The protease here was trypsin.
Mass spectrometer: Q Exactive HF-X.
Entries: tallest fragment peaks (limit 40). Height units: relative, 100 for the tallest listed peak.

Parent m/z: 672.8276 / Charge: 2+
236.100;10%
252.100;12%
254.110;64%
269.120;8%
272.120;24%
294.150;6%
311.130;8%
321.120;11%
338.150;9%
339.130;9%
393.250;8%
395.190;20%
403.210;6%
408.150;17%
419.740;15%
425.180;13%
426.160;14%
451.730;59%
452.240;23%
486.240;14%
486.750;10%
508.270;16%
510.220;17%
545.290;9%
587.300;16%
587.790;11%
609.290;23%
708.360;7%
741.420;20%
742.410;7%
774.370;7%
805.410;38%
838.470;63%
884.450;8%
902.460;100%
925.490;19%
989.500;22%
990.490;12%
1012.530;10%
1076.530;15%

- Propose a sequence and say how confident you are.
  GNPSSPPVVDTM(+15.99)K
P(correct): 0.99

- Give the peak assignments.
  252.10: b3-NH3 | 269.12: b3 | 294.15: y2 | 338.15: b4-H2O | 339.13: b4-NH3 | 393.25: PPVV internal | 395.19: y3 | 403.21: y7^2 | 425.18: b5-H2O | 426.16: b5-NH3 | 451.73: y8^2 | 486.24: y9-H2O^2 | 510.22: y4 | 545.29: y5-CH4SO | 587.30: y11^2 | 609.29: y5 | 708.36: y6 | 805.41: y7 | 838.47: y8-CH4SO | 884.45: y8-H2O | 902.46: y8 | 989.50: y9 | 1012.53: y10-CH4SO | 1076.53: y10

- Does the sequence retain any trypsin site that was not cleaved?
  No missed sites.